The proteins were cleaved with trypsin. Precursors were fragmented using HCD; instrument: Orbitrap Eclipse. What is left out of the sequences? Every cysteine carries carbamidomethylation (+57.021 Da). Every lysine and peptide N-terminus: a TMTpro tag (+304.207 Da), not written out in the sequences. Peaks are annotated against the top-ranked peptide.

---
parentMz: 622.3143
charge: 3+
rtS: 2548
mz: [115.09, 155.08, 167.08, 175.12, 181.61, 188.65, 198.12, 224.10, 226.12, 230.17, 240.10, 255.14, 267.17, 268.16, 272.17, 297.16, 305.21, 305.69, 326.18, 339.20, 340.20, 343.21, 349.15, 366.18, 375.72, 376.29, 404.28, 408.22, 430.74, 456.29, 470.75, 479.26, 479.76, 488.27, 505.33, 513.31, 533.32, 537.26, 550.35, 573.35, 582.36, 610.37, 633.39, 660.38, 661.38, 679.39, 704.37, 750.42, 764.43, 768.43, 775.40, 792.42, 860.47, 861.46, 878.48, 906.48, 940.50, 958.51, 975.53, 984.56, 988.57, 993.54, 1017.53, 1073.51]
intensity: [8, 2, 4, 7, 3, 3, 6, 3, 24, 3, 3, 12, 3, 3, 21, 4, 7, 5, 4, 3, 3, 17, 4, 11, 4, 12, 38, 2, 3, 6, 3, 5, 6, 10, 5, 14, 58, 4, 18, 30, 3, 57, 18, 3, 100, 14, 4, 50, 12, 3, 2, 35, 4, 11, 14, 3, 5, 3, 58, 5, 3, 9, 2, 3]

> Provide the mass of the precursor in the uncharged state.
That works out to 1863.921 Da: (m/z − 1.00728) × 3.

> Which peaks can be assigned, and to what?
155.08 int(PG), 175.12 y1, 198.12 int(PQ-CO), 226.12 int(PQ), 255.14 y2-NH3, 268.16 int(PGL), 272.17 y2, 297.16 int(PQA), 305.21 cleaved tag, 305.69 y6^2+, 326.18 y3-NH3, 339.20 int(PGLA), 340.20 y7-H3PO4^2+, 343.21 y3, 375.72 y8-H3PO4^2+, 376.29 a1, 404.28 b1, 456.29 y4, 488.27 y10-H3PO4^2+, 505.33 a2, 513.31 y5, 533.32 b2, 537.26 y10^2+, 610.37 y6, 633.39 a3, 661.38 b3, 679.39 y7-H3PO4, 750.42 y8-H3PO4, 764.43 a4, 775.40 b4-NH3, 792.42 b4, 878.48 y9-H3PO4, 975.53 y10-H3PO4, 1017.53 b6, 1073.51 y10

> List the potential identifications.
VEQMPQAS[Phospho]PGLAPR [0.99]

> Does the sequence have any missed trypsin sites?
None present.

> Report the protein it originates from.
MICAL-like protein 1 (MICALL1, Q8N3F8), residues 571 to 584.

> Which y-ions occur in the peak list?
y1, y2, y3, y4, y5, y6 and y10.

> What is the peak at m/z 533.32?
The signal at m/z 533.32 corresponds to b2, namely the first 2 residues (VE), charge 1+.